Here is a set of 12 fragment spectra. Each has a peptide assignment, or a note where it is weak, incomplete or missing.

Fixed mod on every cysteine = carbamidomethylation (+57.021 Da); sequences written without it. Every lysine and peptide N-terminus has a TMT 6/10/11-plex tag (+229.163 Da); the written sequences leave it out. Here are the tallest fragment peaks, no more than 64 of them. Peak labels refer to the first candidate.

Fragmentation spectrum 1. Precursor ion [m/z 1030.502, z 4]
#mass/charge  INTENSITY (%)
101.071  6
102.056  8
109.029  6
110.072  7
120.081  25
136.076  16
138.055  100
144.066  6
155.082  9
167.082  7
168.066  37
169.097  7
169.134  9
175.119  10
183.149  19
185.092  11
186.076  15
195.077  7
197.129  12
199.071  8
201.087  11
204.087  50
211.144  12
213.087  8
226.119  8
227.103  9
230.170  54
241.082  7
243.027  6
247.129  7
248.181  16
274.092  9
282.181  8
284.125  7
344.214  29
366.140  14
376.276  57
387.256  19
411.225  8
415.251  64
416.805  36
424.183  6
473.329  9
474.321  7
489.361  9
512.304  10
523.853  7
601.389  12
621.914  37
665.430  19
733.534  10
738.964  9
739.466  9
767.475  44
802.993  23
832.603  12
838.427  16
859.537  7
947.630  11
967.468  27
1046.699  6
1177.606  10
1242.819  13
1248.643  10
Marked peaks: no ion series assigned
Call: not identified

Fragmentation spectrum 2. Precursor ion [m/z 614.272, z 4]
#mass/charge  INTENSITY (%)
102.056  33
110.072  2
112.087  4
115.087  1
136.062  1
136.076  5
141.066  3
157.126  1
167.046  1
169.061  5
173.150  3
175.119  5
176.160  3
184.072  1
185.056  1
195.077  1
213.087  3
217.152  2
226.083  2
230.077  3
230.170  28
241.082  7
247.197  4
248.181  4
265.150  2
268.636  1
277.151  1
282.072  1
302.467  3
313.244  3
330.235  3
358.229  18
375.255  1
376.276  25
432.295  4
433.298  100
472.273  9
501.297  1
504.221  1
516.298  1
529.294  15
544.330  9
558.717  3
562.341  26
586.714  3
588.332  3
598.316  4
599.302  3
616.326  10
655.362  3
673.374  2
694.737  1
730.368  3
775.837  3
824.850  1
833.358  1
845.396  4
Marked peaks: no ion series assigned
Call: none found

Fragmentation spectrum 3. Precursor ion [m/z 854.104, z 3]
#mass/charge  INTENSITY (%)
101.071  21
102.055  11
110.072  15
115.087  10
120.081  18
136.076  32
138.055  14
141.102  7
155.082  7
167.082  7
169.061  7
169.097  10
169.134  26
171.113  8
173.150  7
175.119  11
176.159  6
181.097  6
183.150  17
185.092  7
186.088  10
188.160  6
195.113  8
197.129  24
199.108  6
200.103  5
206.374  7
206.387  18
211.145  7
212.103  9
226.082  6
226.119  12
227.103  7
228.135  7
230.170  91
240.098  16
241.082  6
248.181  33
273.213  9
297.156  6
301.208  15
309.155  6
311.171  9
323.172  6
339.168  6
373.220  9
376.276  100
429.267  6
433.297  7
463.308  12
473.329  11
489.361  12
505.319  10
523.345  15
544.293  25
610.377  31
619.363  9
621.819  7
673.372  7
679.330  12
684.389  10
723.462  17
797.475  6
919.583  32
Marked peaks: 376.276 y_1 +K, 523.345 y_2 +F, 610.377 y_3 +S, 723.462 y_4 +I, 919.583 y_6 +PV, 301.208 b_1 +A, 429.267 b_2 +Q, 544.293 b_3 +D, 621.819 b_10-98^2, 679.330 b_11-98^2, 273.213 a_1, 101.071 imm(Q), 120.081 imm(F), 230.170 whole tag
Call: AQDTIS(+79.97)RGSDDSVPVISFK
Est. probability: 45%
Other candidates: AQDTISRGS(+79.97)DDSVPVISFK (35%); AQDT(+79.97)ISRGSDDSVPVISFK (20%)
The peaks do not settle the modification site.
Protein: Ribosomal protein S6 kinase delta-1 (RPS6KC1, Q96S38)
Protein's organism: Homo sapiens

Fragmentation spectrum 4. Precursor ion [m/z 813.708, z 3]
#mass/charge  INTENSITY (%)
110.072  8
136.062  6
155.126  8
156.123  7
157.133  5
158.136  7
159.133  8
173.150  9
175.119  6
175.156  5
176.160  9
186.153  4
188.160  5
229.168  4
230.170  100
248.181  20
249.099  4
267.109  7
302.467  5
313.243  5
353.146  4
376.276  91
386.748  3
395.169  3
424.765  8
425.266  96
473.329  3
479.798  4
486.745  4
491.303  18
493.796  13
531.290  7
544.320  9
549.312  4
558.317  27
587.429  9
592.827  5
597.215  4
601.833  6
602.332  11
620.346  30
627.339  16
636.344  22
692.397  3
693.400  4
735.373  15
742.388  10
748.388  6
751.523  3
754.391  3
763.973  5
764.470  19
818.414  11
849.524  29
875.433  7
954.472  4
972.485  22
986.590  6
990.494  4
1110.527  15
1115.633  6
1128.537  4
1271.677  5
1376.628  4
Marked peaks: 376.276 y_1 +K, 491.303 y_2 +D, 620.346 y_3 +E, 735.373 y_4 +D, 587.429 b_1 +K, 849.524 b_3 +FD, 425.266 b_3^2, 986.590 b_4 +H, 493.796 b_4^2, 1115.633 b_5 +E, 558.317 b_5^2, 601.833 b_6^2 +S, 602.332 y_3-18, 818.414 y_5-98, 875.433 y_6-98, 972.485 y_7-98, 486.745 y_7-98^2, 549.312 b_5-18^2, 592.827 b_6-18^2, 1271.677 b_7-98, 636.344 b_7-98^2, 249.099 int. HE-18, 267.109 int. HE, 110.072 imm(H), 230.170 whole tag
Call: KFDHESS(+79.97)PGT(+79.97)DEDK
Est. probability: 85%
Other candidates: KFDHES(+79.97)SPGT(+79.97)DEDK (10%)
The peaks do not settle the modification site.
Mods: phosphorylation on S7 and phosphorylation on T10
Protein: Peptidyl-prolyl cis-trans isomerase G (PPIG, Q13427)
Protein's organism: Homo sapiens

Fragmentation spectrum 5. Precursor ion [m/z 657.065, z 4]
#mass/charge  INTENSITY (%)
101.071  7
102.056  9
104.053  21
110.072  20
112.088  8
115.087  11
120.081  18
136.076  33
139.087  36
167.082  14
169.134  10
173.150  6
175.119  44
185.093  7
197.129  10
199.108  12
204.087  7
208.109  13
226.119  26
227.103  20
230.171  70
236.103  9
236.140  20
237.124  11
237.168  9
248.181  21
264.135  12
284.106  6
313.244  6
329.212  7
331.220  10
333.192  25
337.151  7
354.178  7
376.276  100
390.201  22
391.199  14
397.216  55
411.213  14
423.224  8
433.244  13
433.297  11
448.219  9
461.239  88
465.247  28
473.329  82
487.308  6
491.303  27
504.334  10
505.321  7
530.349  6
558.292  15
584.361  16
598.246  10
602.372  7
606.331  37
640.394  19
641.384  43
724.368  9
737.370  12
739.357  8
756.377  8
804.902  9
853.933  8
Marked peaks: no ion series assigned
Call: none found

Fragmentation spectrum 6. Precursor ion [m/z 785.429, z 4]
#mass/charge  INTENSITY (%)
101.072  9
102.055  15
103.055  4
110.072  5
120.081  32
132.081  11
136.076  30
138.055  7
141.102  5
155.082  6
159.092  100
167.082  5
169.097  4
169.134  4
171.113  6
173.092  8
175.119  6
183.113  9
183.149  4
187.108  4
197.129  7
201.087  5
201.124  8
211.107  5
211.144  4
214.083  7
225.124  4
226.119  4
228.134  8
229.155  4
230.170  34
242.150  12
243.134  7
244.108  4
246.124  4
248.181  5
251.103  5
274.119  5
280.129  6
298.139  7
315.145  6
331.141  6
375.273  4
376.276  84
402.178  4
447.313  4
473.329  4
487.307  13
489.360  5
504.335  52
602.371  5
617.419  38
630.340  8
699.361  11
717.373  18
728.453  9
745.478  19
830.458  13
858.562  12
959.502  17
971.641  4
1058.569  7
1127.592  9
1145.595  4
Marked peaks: 376.276 y_1 +K, 504.335 y_2 +Q, 617.419 y_3 +L, 745.478 y_4 +Q, 858.562 y_5 +L, 971.641 y_6 +L, 630.340 b_4, 717.373 b_5 +S, 830.458 b_6 +L, 959.502 b_7 +E, 1058.569 b_8 +V, 1145.595 b_9 +S, 487.307 y_2-17, 728.453 y_4-17, 602.371 y_8-18^2, 699.361 b_5-18, 1127.592 b_9-18, 155.082 int. AT-18, 169.097 int. VS-18, 171.113 int. AV, 173.092 int. AT, 183.113 int. SL-18, 187.108 int. VS, 201.124 int. SL, 225.124 int. LE-18, 228.134 int. GAV, 242.150 int. LQ, 243.134 int. LE, 244.108 int. WG, 246.124 int. SW-28, 251.103 int. SY, 274.119 int. SW, 315.145 int. WGA, 331.141 int. SWG, 402.178 int. SWGA, 101.072 imm(Q), 102.055 imm(E), 136.076 imm(Y), 159.092 imm(W), 230.170 whole tag
Call: ANTNSLEVSWGAVATADSYLLQLQK isolated at M+1
Est. probability: 99%
Mods: only the fixed ones
Protein: Host cell factor 1 (HCFC1, P51610)
Protein's organism: Homo sapiens

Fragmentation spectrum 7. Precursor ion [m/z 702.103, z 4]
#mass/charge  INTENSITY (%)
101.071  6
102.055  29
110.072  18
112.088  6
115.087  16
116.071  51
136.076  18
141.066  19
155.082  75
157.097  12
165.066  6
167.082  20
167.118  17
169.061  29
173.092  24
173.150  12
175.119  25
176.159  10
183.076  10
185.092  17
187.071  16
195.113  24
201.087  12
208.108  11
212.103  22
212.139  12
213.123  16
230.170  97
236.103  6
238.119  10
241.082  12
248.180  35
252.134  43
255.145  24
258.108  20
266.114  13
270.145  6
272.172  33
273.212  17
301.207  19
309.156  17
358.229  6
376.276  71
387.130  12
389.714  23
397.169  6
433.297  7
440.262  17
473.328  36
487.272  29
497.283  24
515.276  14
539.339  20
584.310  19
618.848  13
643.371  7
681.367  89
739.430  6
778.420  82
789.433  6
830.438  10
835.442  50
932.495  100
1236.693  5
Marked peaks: no ion series assigned
Call: none found

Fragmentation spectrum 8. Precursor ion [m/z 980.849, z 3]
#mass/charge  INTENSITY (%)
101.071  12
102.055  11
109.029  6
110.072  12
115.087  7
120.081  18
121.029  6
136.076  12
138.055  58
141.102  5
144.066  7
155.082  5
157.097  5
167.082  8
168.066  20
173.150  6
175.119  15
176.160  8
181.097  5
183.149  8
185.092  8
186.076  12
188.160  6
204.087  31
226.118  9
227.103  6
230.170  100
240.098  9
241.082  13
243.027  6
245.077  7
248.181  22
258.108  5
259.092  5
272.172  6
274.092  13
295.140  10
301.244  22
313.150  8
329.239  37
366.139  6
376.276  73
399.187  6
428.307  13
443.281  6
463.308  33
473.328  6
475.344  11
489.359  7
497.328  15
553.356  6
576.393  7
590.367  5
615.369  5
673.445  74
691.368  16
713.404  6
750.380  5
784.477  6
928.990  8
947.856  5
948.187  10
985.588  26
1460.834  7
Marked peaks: no ion series assigned
Call: none found

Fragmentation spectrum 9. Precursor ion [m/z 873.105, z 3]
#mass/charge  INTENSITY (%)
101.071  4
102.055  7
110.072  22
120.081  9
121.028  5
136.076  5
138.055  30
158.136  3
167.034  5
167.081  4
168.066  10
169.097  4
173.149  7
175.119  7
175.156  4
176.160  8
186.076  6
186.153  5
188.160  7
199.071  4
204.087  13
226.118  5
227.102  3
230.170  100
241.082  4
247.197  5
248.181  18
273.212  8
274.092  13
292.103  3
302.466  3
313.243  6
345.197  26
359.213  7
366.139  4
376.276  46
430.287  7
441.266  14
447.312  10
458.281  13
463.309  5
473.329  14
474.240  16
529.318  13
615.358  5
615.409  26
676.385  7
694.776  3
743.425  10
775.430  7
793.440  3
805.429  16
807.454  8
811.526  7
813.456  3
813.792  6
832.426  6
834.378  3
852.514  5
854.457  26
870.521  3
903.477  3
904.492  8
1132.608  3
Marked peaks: 376.276 y_1 +K, 447.312 y_2 +A, 345.197 b_1 +D, 458.281 b_2 +L, 529.318 b_3 +A, 676.385 b_4 +F, 805.429 b_5 +E, 904.492 b_6 +V, 852.514 y_7-98, 430.287 a_2, 102.055 imm(E), 120.081 imm(F), 230.170 whole tag
Call: DLAFEVPERGS(+79.97)RPAS(+79.97)PAAK isolated at M+1
Est. probability: 99%
Mods: phosphorylation on S11 and phosphorylation on S15
Protein: KAT8 regulatory NSL complex subunit 3 (KANSL3, Q9P2N6)
Protein's organism: Homo sapiens

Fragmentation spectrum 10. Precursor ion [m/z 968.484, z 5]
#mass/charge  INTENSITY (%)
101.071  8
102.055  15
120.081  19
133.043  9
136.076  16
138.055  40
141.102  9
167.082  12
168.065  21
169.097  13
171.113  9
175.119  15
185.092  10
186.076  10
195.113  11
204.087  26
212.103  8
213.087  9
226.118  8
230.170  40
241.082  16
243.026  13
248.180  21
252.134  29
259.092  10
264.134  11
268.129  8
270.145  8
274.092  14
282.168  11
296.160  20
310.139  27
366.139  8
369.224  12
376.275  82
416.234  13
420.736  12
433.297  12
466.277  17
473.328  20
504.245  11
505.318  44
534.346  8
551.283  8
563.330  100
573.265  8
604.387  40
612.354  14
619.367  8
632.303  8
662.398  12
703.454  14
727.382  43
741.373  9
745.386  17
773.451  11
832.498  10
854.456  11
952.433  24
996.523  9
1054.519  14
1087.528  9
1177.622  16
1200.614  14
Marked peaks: no ion series assigned
Call: not identified

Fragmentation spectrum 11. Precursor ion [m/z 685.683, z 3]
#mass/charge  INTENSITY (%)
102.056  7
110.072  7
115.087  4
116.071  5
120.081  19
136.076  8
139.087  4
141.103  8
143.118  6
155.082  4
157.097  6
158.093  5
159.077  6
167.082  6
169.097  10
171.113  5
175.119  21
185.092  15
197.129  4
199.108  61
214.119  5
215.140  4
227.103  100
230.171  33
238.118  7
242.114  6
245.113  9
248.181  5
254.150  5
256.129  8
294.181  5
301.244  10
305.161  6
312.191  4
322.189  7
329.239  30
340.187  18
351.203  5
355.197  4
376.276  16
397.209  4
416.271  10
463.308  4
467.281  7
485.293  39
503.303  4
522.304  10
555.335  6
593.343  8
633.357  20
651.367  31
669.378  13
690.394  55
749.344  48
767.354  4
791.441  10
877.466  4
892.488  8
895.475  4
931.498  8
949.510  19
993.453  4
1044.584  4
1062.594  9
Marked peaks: 175.119 y_1 +R, 322.189 y_2 +F, 522.304 y_4 +SI, 593.343 y_5 +A, 690.394 y_6 +P, 791.441 y_7 +T, 892.488 y_8 +T, 949.510 y_9 +G, 1062.594 y_10 +L, 329.239 b_1 +V, 416.271 b_2 +S, 767.354 b_5 +S(+79.97)PS, 993.453 b_7 +PE, 158.093 y_1-17, 305.161 y_2-17, 931.498 y_9-18, 1044.584 y_10-18, 485.293 b_3-98, 669.378 b_5-98, 749.344 b_5-18, 895.475 b_7-98, 301.244 a_1, 141.103 int. PA-28, 143.118 int. LG-28, 157.097 int. PS-28, 159.077 int. GT, 167.082 int. PS-18, 169.097 int. PA, 171.113 int. LG, 185.092 int. PS, 199.108 int. TP, 227.103 int. PE, 238.118 int. PAS-18, 256.129 int. PAS, 340.187 int. PEL, 397.209 int. PELG, 102.056 imm(E), 120.081 imm(F), 230.171 whole tag
Call: VSS(+79.97)PSPELGTTPASIFR
Est. probability: 70%
Other candidates: VSSPS(+79.97)PELGTTPASIFR (30%)
The peaks do not settle the modification site.
Protein: GAS2-like protein 1 (GAS2L1, Q99501)
Protein's organism: Homo sapiens

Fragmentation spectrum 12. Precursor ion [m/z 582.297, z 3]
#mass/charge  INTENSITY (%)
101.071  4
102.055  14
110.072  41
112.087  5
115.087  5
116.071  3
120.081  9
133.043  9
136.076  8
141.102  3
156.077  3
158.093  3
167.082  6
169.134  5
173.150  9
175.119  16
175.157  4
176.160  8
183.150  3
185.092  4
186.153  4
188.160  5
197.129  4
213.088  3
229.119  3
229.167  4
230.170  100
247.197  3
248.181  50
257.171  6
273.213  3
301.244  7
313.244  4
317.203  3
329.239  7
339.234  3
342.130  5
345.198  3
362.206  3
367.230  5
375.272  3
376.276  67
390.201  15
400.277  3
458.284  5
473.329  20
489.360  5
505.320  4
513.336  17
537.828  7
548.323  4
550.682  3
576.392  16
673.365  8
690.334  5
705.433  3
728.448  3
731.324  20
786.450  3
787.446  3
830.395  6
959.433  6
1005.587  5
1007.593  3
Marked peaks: 376.276 y_1 +K, 513.336 y_2 +H, 257.171 y_2^2, 673.365 y_3 +C, 786.450 y_4 +L, 390.201 b_1 +C, 731.324 b_4 +PED, 830.395 b_5 +V, 959.433 b_6 +E, 362.206 a_1, 342.130 int. PED, 102.055 imm(E), 110.072 imm(H), 133.043 imm(C(cam)), 230.170 whole tag, 787.446 y_4 isotope
Call: CPEDVELCHK
Est. probability: 99%
Mods: only the fixed ones
Protein: Asparaginyl-tRNA synthetase (NARS2, Q96I59)
Protein's organism: Homo sapiens

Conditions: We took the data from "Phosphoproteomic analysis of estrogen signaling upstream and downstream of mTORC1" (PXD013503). This one is from Homo sapiens. Run on Q Exactive.